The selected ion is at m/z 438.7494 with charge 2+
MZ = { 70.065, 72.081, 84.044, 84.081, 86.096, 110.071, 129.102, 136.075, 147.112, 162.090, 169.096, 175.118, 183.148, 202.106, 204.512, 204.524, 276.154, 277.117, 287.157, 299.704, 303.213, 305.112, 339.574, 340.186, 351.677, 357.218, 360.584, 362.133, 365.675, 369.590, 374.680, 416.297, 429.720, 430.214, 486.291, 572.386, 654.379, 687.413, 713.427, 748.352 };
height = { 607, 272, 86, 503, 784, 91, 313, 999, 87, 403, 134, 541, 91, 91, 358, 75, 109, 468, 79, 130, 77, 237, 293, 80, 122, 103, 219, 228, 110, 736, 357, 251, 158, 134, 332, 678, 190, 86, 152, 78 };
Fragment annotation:
| m/z | ion |
|---|---|
| 175.118 | y1 |
| 303.213 | y2 |
| 416.297 | y3 |
| 572.386 | y5 |
| 687.413 | y6 |
| 305.112 | b2 |
| 362.133 | b3 |
| 162.090 | a1 |
| 277.117 | a2 |
| 72.081 | immonium V |
| 84.081 | immonium K-17 |
| 86.096 | immonium L/I |
| 136.075 | immonium Y |
Candidate: (+26)-YDGVIKR
P(correct): 60%
Measured neutral mass: 875.484 Da

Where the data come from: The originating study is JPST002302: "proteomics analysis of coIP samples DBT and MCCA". Source species: Mus musculus. The sample: treatment: anti-DBT antibody pull-down. Enzyme used for proteolysis: trypsin. Spectra were acquired by HCD fragmentation; the instrument was Q Exactive.